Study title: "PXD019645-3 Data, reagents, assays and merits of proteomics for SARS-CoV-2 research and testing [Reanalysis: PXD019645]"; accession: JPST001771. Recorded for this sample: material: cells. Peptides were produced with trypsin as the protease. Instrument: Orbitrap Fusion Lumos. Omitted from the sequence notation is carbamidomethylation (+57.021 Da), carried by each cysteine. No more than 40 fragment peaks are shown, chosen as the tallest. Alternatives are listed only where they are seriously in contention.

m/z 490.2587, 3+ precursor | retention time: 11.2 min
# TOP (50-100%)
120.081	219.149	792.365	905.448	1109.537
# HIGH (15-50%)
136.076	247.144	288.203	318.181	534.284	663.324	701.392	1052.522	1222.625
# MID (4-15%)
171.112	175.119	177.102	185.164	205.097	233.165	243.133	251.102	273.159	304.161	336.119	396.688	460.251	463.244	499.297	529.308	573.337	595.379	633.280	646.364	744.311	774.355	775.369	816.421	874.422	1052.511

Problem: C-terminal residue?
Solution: Arginine, R.

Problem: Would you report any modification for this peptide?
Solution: Nope.

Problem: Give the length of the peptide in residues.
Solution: Its length is 12 residues.

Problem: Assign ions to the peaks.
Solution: 175.119 = y1+ +R, 463.244 = y3+ +CK, 534.284 = y4+ +A, 663.324 = y5+ +E, 792.365 = y6+ +E, 396.688 = y6++, 905.448 = y7+ +I, 1052.522 = y8+ +F, 1109.537 = y9+ +G, 1222.625 = y10+ +I, 247.144 = b2+ +FV, 774.355 = y6-H2O+, 219.149 = a2+, 171.112 = internal IG, 177.102 = internal GF-CO, 205.097 = internal GF, 243.133 = internal IE, 318.181 = internal IGF, 120.081 = imm. F

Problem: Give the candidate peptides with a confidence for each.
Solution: FVIGFIEEACKR, 0.99

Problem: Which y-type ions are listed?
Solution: y1, y3, y4, y5, y6, y7, y8, y9 and y10.

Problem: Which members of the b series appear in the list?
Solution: b2.

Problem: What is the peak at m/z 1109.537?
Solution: The peak at m/z 1109.537 is y9+: the last 9 residues (GFIEEACKR), charge 1+.